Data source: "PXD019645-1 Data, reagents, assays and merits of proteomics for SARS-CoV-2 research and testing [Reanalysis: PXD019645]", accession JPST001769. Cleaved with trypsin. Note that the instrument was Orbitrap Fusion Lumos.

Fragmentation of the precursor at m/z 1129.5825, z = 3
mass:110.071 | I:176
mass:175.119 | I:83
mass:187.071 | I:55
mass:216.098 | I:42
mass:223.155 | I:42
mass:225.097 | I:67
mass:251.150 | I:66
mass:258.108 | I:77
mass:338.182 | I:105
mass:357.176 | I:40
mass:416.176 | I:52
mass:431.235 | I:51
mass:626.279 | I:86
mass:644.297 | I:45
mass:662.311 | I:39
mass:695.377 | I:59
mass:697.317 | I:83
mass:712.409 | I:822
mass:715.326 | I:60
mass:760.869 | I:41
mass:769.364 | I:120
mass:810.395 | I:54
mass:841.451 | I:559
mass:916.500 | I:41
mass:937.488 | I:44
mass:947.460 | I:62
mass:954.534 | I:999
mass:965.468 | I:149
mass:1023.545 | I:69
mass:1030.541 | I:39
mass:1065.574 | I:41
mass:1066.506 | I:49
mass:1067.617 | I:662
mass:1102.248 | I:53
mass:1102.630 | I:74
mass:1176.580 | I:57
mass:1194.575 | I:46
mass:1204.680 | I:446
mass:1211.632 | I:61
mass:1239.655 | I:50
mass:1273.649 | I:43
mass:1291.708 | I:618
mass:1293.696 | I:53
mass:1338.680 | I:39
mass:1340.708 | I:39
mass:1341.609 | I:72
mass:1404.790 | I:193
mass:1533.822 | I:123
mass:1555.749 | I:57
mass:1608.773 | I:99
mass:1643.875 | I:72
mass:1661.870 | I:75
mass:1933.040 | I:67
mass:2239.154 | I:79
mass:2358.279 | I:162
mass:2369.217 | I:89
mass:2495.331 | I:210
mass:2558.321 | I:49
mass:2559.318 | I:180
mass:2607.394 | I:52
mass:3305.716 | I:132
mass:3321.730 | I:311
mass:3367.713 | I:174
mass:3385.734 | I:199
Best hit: EGISQEALHTQM[+15.9949]LTAVQEISHLIEPLANAAR
Chance of being right: 0.99
Modified residues: oxidation on M12
Formula: C145H240N42O49S
Monoisotopic mass: 3385.7300 Da
Precursor mass error: -1.3 ppm
Matched intensity: 82%
Bond coverage: 20 of 30
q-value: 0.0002
Neutral mass: 3385.726 Da
Residues the ladder does not order: E1-G2, I3-A7, A15-V16, P25-A27, N28-A30
Annotated peaks: 110.07 (immonium H) | 175.12 (y1) | 187.07 (b2) | 216.10 (int. SQ) | 223.16 (int. LH-28) | 225.10 (int. SH) | 251.15 (int. LH) | 258.11 (int. QE) | 338.18 (int. ISH) | 357.18 (int. VQE) | 416.18 (int. SQEA) | 431.24 (y4) | 626.28 (b6-18) | 662.31 (b12-18^2) | 695.38 (y7-17) | 697.32 (b7-18) | 712.41 (y7) | 715.33 (b7) | 769.36 (b14-18^2) | 810.40 (b8-18) | 841.45 (y8) | 916.50 (y17^2) | 947.46 (b9-18) | 954.53 (y9) | 965.47 (b9) | 1066.51 (b10) | 1067.62 (y10) | 1194.58 (b11) | 1204.68 (y11) | 1211.63 (y22^2) | 1273.65 (b23^2) | 1291.71 (y12) | 1341.61 (b12) | 1404.79 (y13) | 1533.82 (y14) | 1555.75 (b14) | 1608.77 (b15-18) | 1643.88 (y15-18) | 1661.87 (y15) | 1933.04 (y18) | 2358.28 (y22-64) | 2369.22 (b22-64) | 2495.33 (y23-64) | 2559.32 (y23)